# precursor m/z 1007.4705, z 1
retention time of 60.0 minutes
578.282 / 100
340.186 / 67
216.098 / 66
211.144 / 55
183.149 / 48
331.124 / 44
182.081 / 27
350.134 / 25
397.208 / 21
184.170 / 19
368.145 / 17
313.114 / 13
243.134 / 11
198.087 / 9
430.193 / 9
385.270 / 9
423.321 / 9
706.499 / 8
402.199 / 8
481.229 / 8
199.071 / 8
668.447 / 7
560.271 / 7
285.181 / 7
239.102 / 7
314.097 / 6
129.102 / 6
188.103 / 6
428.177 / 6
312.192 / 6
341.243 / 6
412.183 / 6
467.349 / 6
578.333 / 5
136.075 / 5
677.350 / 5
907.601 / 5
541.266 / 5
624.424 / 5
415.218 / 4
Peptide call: NTDVPLEGY
Confidence: confident
Alternatives: none found
Modified residues: none; Chemical formula: C44H66N10O17; Monoisotopic mass: 1006.4607 Da; Bond coverage: 7 of 8; Protein's organism: Homo sapiens; Precursor neutral mass: 1006.463 Da
Identified fragments: 578.282 is y5 | 340.186 is int PLE | 216.098 is b2 | 211.144 is int PL | 183.149 is int PL-28 | 331.124 is b3 | 182.081 is y1 | 350.134 is y3-18 | 397.208 is int PLEG | 368.145 is y3 | 243.134 is int LE | 430.193 is b4 | 402.199 is a4 | 481.229 is y4 | 560.271 is y5-18 | 239.102 is y2 | 188.103 is a2 | 412.183 is b4-18 | 136.075 is Y immonium | 677.350 is y6

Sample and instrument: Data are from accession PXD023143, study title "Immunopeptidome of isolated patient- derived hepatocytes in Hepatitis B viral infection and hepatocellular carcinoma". Organism: Homo sapiens. The sample: extract: HLA-I bound peptides (immunoprecipitation). Digestion: none; peptides measured without protease treatment. MS2 spectra: HCD, acquired on Orbitrap Fusion Lumos.